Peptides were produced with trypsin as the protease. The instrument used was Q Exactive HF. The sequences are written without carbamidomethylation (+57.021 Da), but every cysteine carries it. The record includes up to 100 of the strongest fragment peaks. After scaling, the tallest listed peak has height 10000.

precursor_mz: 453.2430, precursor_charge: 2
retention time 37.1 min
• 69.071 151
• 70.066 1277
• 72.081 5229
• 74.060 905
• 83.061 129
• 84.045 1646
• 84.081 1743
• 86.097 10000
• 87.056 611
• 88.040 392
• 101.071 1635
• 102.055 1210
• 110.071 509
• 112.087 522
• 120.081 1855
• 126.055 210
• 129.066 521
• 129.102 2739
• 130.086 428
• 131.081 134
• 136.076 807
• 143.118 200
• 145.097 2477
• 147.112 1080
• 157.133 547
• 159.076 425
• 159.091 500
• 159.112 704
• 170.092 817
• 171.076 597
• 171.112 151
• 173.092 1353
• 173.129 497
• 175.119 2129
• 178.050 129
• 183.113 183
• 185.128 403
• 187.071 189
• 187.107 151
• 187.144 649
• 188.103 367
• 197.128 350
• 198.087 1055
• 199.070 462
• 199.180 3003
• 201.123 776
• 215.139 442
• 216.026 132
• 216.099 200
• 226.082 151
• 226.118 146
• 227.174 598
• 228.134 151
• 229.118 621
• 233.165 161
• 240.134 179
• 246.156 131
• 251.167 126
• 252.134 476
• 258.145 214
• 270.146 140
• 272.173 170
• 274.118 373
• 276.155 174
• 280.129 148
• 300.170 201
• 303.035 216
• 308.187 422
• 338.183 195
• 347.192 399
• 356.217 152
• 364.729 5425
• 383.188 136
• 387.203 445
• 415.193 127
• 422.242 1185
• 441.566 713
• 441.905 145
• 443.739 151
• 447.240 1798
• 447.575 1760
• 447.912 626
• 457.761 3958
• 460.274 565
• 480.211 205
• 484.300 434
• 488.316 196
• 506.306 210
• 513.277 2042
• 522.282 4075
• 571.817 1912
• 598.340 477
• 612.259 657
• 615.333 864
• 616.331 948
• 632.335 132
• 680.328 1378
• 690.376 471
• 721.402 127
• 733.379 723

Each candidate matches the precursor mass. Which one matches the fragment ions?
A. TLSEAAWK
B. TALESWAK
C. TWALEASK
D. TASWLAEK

Which one? D, TASWLAEK.

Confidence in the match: 0.90
Fragment ions:
| m/z | ion |
|---|---|
| 86.097 | imm(L/I) |
| 129.102 | y1-H2O |
| 145.097 | a2 |
| 84.081 | imm(K-NH3) |
| 84.045 | imm(E-H2O) |
| 173.092 | b2 |
| 102.055 | imm(E) |
| 147.112 | y1 |
| 74.060 | a1 |
| 733.379 | y6 |
| 460.274 | y4 |
| 159.091 | imm(W) |
| 387.203 | internal-SWL |
| 130.086 | y1-NH3 |
| 347.192 | y3 |
| 258.145 | y2-H2O |
| 276.155 | y2 |